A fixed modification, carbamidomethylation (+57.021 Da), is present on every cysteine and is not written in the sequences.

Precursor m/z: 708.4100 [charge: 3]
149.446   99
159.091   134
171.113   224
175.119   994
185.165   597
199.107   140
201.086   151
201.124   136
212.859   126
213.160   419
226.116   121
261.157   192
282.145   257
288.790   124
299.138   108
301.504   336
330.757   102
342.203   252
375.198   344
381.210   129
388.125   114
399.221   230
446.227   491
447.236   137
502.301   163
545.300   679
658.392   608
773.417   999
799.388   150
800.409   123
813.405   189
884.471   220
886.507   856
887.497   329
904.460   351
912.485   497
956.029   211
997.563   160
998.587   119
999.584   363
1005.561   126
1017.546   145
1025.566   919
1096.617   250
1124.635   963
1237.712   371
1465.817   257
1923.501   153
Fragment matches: y1 at 175.12; y3 at 375.20; y4 at 446.23; y5 at 545.30; y6 at 658.39; y7 at 773.42; y8 at 886.51; y9 at 999.58; y17^2 at 956.03; y18^2 at 1005.56; b2 at 213.16; b3 at 342.20; b7 at 799.39; b8 at 912.49; b9 at 1025.57; b10 at 1124.64; b11 at 1237.71; b13 at 1465.82; a2 at 185.17; a9 at 997.56; int VA at 171.11; int AE at 201.09; int DLVA at 399.22
Best hit: IVEDDRALLVLLDLVAAER, probability 99%
Chemical formula: C94H163N25O30
Calculated monoisotopic mass: 2122.1998 Da
Explained intensity: 72%
Organism: Streptomyces peucetius
Neutral mass: 2122.208 Da

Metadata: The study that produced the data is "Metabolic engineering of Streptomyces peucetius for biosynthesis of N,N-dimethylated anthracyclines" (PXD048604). Species of origin: Streptomyces peucetius subsp. caesius. Digested with trypsin. Fragmentation: HCD; instrument: Q Exactive HF.